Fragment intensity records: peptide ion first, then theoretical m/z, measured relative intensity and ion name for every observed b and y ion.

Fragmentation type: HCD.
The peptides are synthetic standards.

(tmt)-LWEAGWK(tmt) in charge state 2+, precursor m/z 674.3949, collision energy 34
343.25 100 b1+
376.28 48 y1+
529.33 32 b2+
562.36 19 y2+
619.38 52 y3+
658.38 67 b3+
690.41 75 y4+
729.41 35 b4+
786.43 21 b5+
819.46 44 y5+
972.51 20 b6+
1005.54 93 y6+

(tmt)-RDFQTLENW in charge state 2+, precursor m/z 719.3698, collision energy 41
205.10 43 y1+
319.14 14 y2+
386.27 33 b1+
388.72 68 b4++
439.24 100 b5++
448.18 2 y3+
495.78 53 b6++
501.30 48 b2+
560.30 81 b7++
617.32 20 b8++
648.37 58 b3+
776.43 46 b4+
877.47 54 b5+
990.56 27 b6+
1119.60 33 b7+
1233.64 18 b8+

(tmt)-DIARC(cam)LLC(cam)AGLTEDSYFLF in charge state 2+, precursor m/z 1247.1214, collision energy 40
166.09 12 y1+
279.17 17 y2+
345.20 88 b1+
458.28 21 b2+
529.32 19 b3+
651.85 25 b9++
680.36 100 b10++
685.42 10 b4+
736.90 42 b11++
787.42 27 b12++
845.45 8 b5+
851.94 25 b13++
909.46 96 b14++
952.97 21 b15++
958.53 15 b6+
1071.62 25 b7+
1231.65 6 b8+
1302.69 8 b9+
1359.71 21 b10+
1472.79 8 b11+

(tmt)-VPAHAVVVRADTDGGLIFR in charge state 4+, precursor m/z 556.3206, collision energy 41
175.12 16 y1+
317.70 32 b4++
322.19 5 y2+
329.24 43 b1+
353.22 13 b5++
402.75 5 b6++
426.29 11 b2+
435.27 4 y3+
452.28 2 b7++
497.33 100 b3+
548.36 1 y4+
575.98 1 y16+++
605.38 2 y5+
634.39 2 b4+
660.36 4 y12++
662.40 24 y6+
709.89 11 y13++
759.43 19 y14++
777.43 3 y7+
794.94 23 y15++
837.96 3 b15++
863.47 2 y16++
878.47 7 y8+
993.50 2 y9+
1064.54 5 y10+

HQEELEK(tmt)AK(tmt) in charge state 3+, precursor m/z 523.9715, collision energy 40
266.12 50 b2+
376.28 75 y1+
395.17 5 b3+
402.79 51 y3++
447.31 41 y2+
467.31 31 y4++
523.85 46 y5++
588.37 49 y6++
652.89 100 y7++
716.92 57 y8++
804.57 6 y3+
933.61 10 y4+